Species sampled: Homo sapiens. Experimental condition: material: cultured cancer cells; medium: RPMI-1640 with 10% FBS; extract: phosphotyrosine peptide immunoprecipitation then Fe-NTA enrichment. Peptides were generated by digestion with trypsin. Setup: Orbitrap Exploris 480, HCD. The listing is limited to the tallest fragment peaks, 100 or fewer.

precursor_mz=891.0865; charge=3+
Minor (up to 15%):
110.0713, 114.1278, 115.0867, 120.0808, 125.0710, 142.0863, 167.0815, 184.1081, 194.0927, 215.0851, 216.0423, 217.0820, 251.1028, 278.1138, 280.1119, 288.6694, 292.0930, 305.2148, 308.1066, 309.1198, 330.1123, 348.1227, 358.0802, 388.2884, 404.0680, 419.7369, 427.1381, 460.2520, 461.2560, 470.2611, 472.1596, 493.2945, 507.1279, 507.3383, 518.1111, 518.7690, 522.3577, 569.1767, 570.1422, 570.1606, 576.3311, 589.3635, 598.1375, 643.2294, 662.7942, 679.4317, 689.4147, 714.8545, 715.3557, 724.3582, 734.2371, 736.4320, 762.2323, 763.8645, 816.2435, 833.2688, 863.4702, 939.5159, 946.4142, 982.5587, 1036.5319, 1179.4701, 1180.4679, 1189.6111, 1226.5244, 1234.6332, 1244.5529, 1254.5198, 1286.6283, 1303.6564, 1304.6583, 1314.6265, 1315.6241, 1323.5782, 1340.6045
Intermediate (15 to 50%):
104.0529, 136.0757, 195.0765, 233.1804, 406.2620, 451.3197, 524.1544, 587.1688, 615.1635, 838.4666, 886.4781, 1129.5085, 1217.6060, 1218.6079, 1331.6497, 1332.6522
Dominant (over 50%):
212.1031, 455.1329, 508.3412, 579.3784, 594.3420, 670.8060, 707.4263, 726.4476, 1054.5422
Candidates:
- [TMTpro]-TSTIMTDYNPNY[Phospho]C[Carbamidomethyl]FAGK[TMTpro]: confident
Modifications: a TMTpro tag on the N-terminus, phosphorylation on Y12, carbamidomethylation on C13 and a TMTpro tag on K17
Intensity explained: 79%
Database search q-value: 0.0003
Neutral mass: 2670.238 Da
Ions assigned:
* 451.32 = y1
* 508.34 = y2
* 579.38 = y3
* 726.45 = y4
* 886.48 = y5
* 1129.51 = y6
* 1340.60 = y8
* 670.81 = y8^2+
* 406.26 = b1
* 493.29 = b2
* 594.34 = b3
* 707.43 = b4
* 838.47 = b5
* 939.52 = b6
* 1054.54 = b7
* 1217.61 = b8
* 1331.65 = b9
* 1226.52 = y7-17
* 1323.58 = y8-17
* 576.33 = b3-18
* 689.41 = b4-18
* 1036.53 = b7-18
* 1314.63 = b9-17
* 679.43 = a4
* 1189.61 = a8
* 1303.66 = a9
* 184.11 = NP-28 internal
* 212.10 = NP internal
* 217.08 = TD internal
* 278.11 = YN internal
* 280.11 = C[Carbamidomethyl]F-28 internal
* 308.11 = C[Carbamidomethyl]F internal
* 330.11 = MTD-18 internal
* 348.12 = MTD internal
* 358.08 = NY[Phospho] internal
* 404.07 = Y[Phospho]C[Carbamidomethyl] internal
* 455.13 = PNY[Phospho] internal
* 518.11 = NY[Phospho]C[Carbamidomethyl] internal
* 569.18 = NPNY[Phospho] internal
* 615.16 = PNY[Phospho]C[Carbamidomethyl] internal
* 762.23 = PNY[Phospho]C[Carbamidomethyl]F internal
* 833.27 = PNY[Phospho]C[Carbamidomethyl]FA internal
* 104.05 = immonium M
* 120.08 = immonium F
* 136.08 = immonium Y
* 216.04 = immonium Y(ph)
* 305.21 = whole tag
* 1218.61 = b8 iso1
* 1304.66 = a9 iso1
* 1315.62 = b9-17 iso1
* 1332.65 = b9 iso1